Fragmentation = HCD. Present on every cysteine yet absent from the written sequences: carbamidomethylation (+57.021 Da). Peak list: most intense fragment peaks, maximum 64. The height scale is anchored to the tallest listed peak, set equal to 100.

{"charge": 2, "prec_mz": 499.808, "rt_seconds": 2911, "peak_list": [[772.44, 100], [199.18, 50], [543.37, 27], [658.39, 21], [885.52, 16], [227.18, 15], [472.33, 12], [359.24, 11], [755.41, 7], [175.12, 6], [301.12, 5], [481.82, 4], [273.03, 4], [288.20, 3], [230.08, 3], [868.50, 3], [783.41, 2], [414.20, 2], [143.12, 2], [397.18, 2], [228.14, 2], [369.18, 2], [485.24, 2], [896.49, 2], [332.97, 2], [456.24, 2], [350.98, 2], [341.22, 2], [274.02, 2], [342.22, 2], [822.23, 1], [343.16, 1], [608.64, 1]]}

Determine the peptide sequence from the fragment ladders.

At charge 2+, a precursor m/z of 499.808 gives a neutral mass of 997.601 Da.

Reading the y ions from the C-terminus, with water plus a proton (19.018) as the start:
y1 175.12: +156.10 = R
y2 288.20: +113.08 = L/I
y3 359.24: +71.04 = A
y4 472.33: +113.09 = L/I
y5 543.37: +71.04 = A
y6 658.39: +115.02 = D
y7 772.44: +114.05 = N
y8 885.52: +113.08 = L/I
Remaining mass between the last y ion and MH+: 113.09 = L/I

Start at 1.007 (a proton) and follow the b series from the N-terminus:
b2 227.18: +226.17 = maybe L/I + L/I
b3 341.22: +114.04 = N
b4 456.24: +115.02 = D

Answer: the peptide is LLNDALAIR, with calculated mass 997.592 Da. These steps cannot tell L from I.

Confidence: almost certain, 99%
Fragment ions:
772.44: y7
199.18: a2
543.37: y5
658.39: y6
885.52: y8
227.18: b2
472.33: y4
359.24: y3
755.41: y7-NH3
175.12: y1
301.12: internal NDA
288.20: y2
230.08: internal ND
414.20: internal LNDA
228.14: internal LN
456.24: b4
341.22: b3
342.22: y3-NH3
343.16: internal LND